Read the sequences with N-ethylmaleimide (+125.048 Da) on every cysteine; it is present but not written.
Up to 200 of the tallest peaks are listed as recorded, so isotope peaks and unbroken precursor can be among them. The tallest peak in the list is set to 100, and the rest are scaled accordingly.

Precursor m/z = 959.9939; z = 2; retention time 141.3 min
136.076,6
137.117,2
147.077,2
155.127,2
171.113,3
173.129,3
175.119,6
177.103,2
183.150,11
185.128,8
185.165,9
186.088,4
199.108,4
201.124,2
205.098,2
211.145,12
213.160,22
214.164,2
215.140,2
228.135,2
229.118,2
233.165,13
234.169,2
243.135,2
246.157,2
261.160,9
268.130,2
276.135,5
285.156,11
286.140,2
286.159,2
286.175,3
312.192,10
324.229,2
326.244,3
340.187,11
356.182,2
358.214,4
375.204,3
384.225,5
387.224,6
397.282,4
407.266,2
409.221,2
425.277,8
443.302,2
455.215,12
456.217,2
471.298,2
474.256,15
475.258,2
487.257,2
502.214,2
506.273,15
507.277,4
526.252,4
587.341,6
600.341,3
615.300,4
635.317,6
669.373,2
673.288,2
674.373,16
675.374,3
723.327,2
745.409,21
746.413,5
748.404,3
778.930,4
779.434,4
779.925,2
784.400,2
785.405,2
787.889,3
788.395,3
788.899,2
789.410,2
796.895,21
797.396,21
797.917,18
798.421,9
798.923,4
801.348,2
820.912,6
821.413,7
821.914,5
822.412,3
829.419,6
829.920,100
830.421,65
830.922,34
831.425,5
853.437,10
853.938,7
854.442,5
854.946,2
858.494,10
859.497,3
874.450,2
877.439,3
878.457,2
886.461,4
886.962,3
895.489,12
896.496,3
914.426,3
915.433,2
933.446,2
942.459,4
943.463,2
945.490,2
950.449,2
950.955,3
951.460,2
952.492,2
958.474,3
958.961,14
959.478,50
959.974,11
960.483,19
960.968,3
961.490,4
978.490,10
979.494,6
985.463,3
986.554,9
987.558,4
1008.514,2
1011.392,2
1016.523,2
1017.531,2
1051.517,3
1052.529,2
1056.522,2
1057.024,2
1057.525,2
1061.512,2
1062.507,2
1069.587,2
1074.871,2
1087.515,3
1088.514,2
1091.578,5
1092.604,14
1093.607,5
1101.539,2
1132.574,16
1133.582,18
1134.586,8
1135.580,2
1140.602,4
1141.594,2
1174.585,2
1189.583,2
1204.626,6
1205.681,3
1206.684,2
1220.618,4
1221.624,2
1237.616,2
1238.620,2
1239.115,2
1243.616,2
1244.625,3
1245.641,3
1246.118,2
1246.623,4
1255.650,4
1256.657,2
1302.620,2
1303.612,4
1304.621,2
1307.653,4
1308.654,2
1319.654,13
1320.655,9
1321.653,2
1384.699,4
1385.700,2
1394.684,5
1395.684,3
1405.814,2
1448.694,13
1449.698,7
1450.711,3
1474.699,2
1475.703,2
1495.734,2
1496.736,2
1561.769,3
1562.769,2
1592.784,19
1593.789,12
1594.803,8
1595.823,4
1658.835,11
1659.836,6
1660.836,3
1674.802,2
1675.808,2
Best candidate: FLPLEDAM(ox)QLASLSTTR(+10)
Est. probability: 0.99
Precursor error: -0.7 ppm
Intensity explained: 49%
Protein's organism: Drosophila melanogaster
Observed mass: 1917.973 Da
Stretches of unproven order: none
Explained peaks:
- 185.128: y1+
- 286.175: y2+
- 387.224: y3+
- 474.256: y4+
- 587.341: y5+
- 674.373: y6+
- 745.409: y7+
- 858.494: y8+
- 986.554: y9+
- 1133.582: y10+
- 1204.626: y11+
- 1319.654: y12+
- 1448.694: y13+
- 1561.769: y14+
- 1658.835: y15+
- 829.920: y15++
- 886.461: y16++
- 261.160: b2+
- 358.214: b3+
- 471.298: b4+
- 600.341: b5+
- 933.446: b8+
- 1174.585: b10+
- 1069.587: y10-CH4SO+
- 1255.650: y12-CH4SO+
- 1302.620: y12-NH3+
- 1384.699: y13-CH4SO+
- 797.917: y15-CH4SO++
- 820.912: y15-H2O++
- 821.413: y15-NH3++
- 233.165: a2+
- 443.302: a4+
- 173.129: int(SL-CO)
- 183.150: int(LP-CO)
- 201.124: int(SL)
- 211.145: int(LP)
- 215.140: int(LE-CO)
- 243.135: int(LE)
- 324.229: int(LPL)
- 340.187: int(PLE)
- 455.215: int(PLED)
- 526.252: int(PLEDA)
- 673.288: int(PLEDAM(ox))
- 234.169: a2+ iso1
- 456.217: int(PLED) iso1
- 475.258: y4+ iso1
- 675.374: y6+ iso1
- 746.413: y7+ iso1
- 798.421: y15-CH4SO++ iso1
- 798.923: y15-CH4SO++ iso2
- 821.914: y15-NH3++ iso1
- 822.412: y15-NH3++ iso2
- 830.421: y15++ iso1
- 830.922: y15++ iso2
- 831.425: y15++ iso3
- 859.497: y8+ iso1
- 886.962: y16++ iso1
- 987.558: y9+ iso1
- 1134.586: y10+ iso1
- 1135.580: y10+ iso2
- 1256.657: y12-CH4SO+ iso1
- 1320.655: y12+ iso1
- 1321.653: y12+ iso2
- 1385.700: y13-CH4SO+ iso1
- 1449.698: y13+ iso1
- 1450.711: y13+ iso2
- 1562.769: y14+ iso1
- 1659.836: y15+ iso1
- 1660.836: y15+ iso2

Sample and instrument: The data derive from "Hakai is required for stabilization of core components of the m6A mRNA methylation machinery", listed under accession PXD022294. Species sampled: Drosophila melanogaster. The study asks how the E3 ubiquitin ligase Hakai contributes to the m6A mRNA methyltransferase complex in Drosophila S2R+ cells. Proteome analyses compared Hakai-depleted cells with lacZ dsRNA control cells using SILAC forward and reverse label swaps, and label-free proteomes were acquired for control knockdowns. Sample details: strain: S2R+; material: cells; silac mix: Hakai knockdown (heavy) vs lacZ control knockdown (light), forward. Digest: trypsin. Recorded with HCD fragmentation (instrument: Q Exactive Plus).